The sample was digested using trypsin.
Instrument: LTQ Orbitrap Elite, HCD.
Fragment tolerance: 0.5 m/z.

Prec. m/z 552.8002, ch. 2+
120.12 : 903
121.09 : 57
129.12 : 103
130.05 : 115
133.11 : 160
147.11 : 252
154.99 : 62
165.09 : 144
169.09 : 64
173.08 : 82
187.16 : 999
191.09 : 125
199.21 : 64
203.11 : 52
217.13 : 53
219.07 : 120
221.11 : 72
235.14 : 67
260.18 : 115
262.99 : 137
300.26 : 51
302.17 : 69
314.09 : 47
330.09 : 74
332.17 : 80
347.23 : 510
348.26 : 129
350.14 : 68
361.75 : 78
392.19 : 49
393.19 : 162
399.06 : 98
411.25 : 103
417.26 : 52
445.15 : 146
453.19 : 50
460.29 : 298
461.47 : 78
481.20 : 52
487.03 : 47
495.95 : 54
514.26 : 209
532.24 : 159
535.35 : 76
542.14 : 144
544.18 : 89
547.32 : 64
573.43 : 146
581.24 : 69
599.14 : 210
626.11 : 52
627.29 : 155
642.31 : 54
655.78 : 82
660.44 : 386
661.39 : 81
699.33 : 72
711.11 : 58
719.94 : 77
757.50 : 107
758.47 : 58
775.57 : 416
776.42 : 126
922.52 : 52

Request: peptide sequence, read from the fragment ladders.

The precursor is at m/z 552.8002, its charge is 2+, and its neutral mass is 1103.586 Da.

y series from the C-terminal end, starting value H2O + H+ (19.018):
y1 147.11: +128.09 = K/Q
y2 260.18: +113.07 = L/I
y3 347.23: +87.05 = S
y4 460.29: +113.06 = L/I
y5 573.43: +113.14 = L/I
y6 660.44: +87.01 = S
y7 775.57: +115.13 = D
y8 922.52: +146.95 = F
Interval from the last y ion to the full peptide (MH+): 182.07 = a gap, left open

The b series is read from the N-terminus and starts from a proton (1.007):
b(n) 330.09: +329.08 = a gap, left open
b(n) 445.15: +115.06 = D
b(n) 532.24: +87.09 = S

These singly charged ions give only part of the sequence: {182.07}FDSLLSL(K/Q). Read L as L or I.

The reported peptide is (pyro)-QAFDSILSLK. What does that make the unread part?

The gap of 182.07 is (pyro)-QA, calculated 182.069.
Whole peptide: calculated 1103.586 Da, measured 1103.586.

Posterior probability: 0.99
Fragment assignments:
immonium F	120.12
y1-18	129.12
y1-17	130.05
y1	147.11
a2	154.99
b2-18	165.09
y2	260.18
a3	302.17
b3	330.09
y3	347.23
a4	417.26
b4	445.15
y4	460.29
y4 isotope	461.47
b5-18	514.26
b5	532.24
y5	573.43
b6-18	627.29
y6	660.44
y6 isotope	661.39
y7	775.57
y7 isotope	776.42
y8	922.52